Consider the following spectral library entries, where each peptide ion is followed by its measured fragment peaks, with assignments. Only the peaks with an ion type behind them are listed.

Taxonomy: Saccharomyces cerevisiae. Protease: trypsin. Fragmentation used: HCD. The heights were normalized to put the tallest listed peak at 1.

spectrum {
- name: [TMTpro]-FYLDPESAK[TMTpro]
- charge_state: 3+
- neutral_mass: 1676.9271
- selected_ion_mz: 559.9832
m/z & Intensität & Zuordnung \\
120.081 & 0.03 & immonium F \\
136.075 & 0.07 & immonium Y \\
159.076 & 0.02 & internal SA \\
185.092 & 0.04 & internal DP-CO \\
199.107 & 0.23 & internal PE-CO \\
213.086 & 0.05 & internal DP \\
227.102 & 0.25 & internal PE \\
229.118 & 0.07 & internal LD \\
261.682 & 0.02 & y2 2+ \\
296.123 & 0.12 & internal PES-H2O \\
305.214 & 0.08 & intact tag \\
314.134 & 0.07 & internal PES \\
324.118 & 0.01 & internal DPE-H2O \\
342.129 & 0.04 & internal DPE \\
392.181 & 0.01 & internal YLD \\
409.240 & 0.10 & y5-H2O 2+ \\
418.245 & 0.11 & y5 2+ \\
424.288 & 0.05 & a1 \\
434.297 & 0.01 & y1-NH3 \\
451.320 & 0.46 & y1 \\
452.282 & 0.26 & b1 \\
522.357 & 0.28 & y2 \\
587.351 & 0.07 & a2 \\
591.379 & 0.04 & y3-H2O \\
609.389 & 0.59 & y3 \\
615.346 & 0.48 & b2 \\
700.435 & 0.03 & a3 \\
720.420 & 0.10 & y4-H2O \\
728.430 & 0.20 & b3 \\
738.431 & 0.19 & y4 \\
835.483 & 0.07 & y5 \\
843.456 & 1.00 & b4 \\
}
Estimated probability: 0.99

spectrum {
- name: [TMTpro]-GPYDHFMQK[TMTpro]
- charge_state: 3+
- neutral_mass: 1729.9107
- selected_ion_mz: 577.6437
m/z & Intensität & Zuordnung \\
110.071 & 0.46 & immonium H \\
120.080 & 0.08 & immonium F \\
136.075 & 0.02 & immonium Y \\
225.098 & 0.04 & internal DH-CO \\
253.093 & 0.03 & internal DH \\
257.139 & 0.03 & internal HF-CO \\
281.679 & 0.01 & y2-NH3 2+ \\
285.134 & 0.03 & internal HF \\
305.214 & 0.07 & intact tag \\
362.235 & 0.10 & b1 \\
376.150 & 0.02 & internal PYD \\
400.161 & 0.01 & internal DHF \\
428.717 & 0.04 & b5-H2O 2+ \\
437.722 & 0.42 & b5 2+ \\
451.320 & 0.28 & y1 \\
497.777 & 0.03 & y5 2+ \\
502.251 & 0.01 & b6-H2O 2+ \\
511.256 & 0.11 & b6 2+ \\
555.293 & 0.01 & y6 2+ \\
561.368 & 0.03 & y2-H2O \\
562.352 & 0.10 & y2-NH3 \\
571.970 & 0.01 & parent-NH3 3+ \\
579.378 & 0.19 & y2 \\
594.357 & 0.04 & a3 \\
622.351 & 0.09 & b3 \\
640.807 & 0.02 & b8 2+ \\
685.348 & 0.02 & y8 2+ \\
693.392 & 0.01 & y3-NH3 \\
710.419 & 0.33 & y3 \\
737.378 & 1.00 & b4 \\
840.459 & 0.01 & y4-NH3 \\
846.442 & 0.04 & a5 \\
856.426 & 0.02 & b5-H2O \\
857.486 & 0.17 & y4 \\
874.437 & 0.11 & b5 \\
993.511 & 0.03 & a6 \\
994.539 & 0.03 & y5 \\
1021.505 & 0.03 & b6 \\
1109.569 & 0.01 & y6 \\
1152.545 & 0.02 & b7 \\
}
Estimated probability: 0.99

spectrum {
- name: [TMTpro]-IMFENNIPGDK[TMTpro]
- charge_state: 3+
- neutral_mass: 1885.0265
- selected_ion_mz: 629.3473
m/z & Intensität & Zuordnung \\
120.081 & 0.12 & immonium F \\
155.081 & 0.03 & internal PG \\
201.097 & 0.01 & internal NN-CO \\
226.082 & 0.05 & internal EN-H2O \\
229.093 & 0.05 & internal NN \\
244.092 & 0.02 & internal EN \\
270.108 & 0.02 & internal PGD \\
277.118 & 0.05 & internal FE \\
305.214 & 0.11 & intact tag \\
360.714 & 0.25 & y4 2+ \\
390.304 & 0.05 & a1 \\
391.161 & 0.03 & internal FEN \\
408.159 & 0.02 & internal MFE \\
418.299 & 0.26 & b1 \\
451.320 & 0.28 & y1 \\
521.345 & 0.02 & a2 \\
548.338 & 0.02 & y2-H2O \\
549.339 & 0.42 & b2 \\
566.347 & 0.11 & y2 \\
623.368 & 0.31 & y3 \\
668.413 & 0.05 & a3 \\
696.408 & 0.33 & b3 \\
702.412 & 0.02 & y4-H2O \\
720.421 & 1.00 & y4 \\
797.456 & 0.04 & a4 \\
825.450 & 0.38 & b4 \\
911.497 & 0.03 & a5 \\
939.493 & 0.27 & b5 \\
1025.541 & 0.12 & a6 \\
1036.509 & 0.05 & b6-NH3 \\
1053.536 & 0.46 & b6 \\
1138.626 & 0.02 & a7 \\
1166.620 & 0.03 & b7 \\
}
Estimated probability: 0.99

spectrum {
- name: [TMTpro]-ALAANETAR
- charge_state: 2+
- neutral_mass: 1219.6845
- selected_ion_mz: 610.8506
m/z & Intensität & Zuordnung \\
158.092 & 0.22 & y1-NH3 \\
175.118 & 1.00 & y1 \\
229.129 & 0.14 & y2-NH3 \\
246.156 & 0.13 & y2 \\
257.125 & 0.08 & internal AAN \\
305.214 & 0.34 & intact tag \\
315.130 & 0.09 & internal ANE \\
330.177 & 0.15 & y3-NH3 \\
347.203 & 0.57 & y3 \\
376.251 & 0.48 & b1 \\
489.335 & 0.33 & b2 \\
560.373 & 0.62 & b3 \\
573.262 & 0.19 & y5-NH3 \\
590.287 & 0.10 & y5 \\
631.410 & 0.52 & b4 \\
661.329 & 0.16 & y6 \\
732.364 & 0.32 & y7 \\
745.453 & 0.39 & b5 \\
845.446 & 0.45 & y8 \\
874.496 & 0.58 & b6 \\
957.530 & 0.11 & b7-H2O \\
975.542 & 0.14 & b7 \\
1028.575 & 0.09 & b8-H2O \\
}
Estimated probability: 0.99

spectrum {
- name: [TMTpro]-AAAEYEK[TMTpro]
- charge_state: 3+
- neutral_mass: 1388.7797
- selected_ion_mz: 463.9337
m/z & Intensität & Zuordnung \\
136.076 & 1.00 & immonium Y \\
201.087 & 0.02 & internal AE \\
226.163 & 0.03 & y1 2+ \\
265.118 & 0.09 & internal EY-CO \\
281.680 & 0.05 & y2-H2O 2+ \\
293.113 & 0.03 & internal EY \\
305.214 & 0.74 & intact tag \\
348.257 & 0.04 & a1 \\
376.252 & 0.21 & b1 \\
419.294 & 0.04 & a2 \\
447.289 & 0.44 & b2 \\
451.320 & 0.53 & y1 \\
490.331 & 0.07 & a3 \\
518.326 & 0.41 & b3 \\
562.352 & 0.10 & y2-H2O \\
580.363 & 0.27 & y2 \\
619.374 & 0.10 & a4 \\
647.369 & 0.47 & b4 \\
743.426 & 0.06 & y3 \\
782.436 & 0.01 & a5 \\
810.430 & 0.02 & b5 \\
}
Estimated probability: 0.98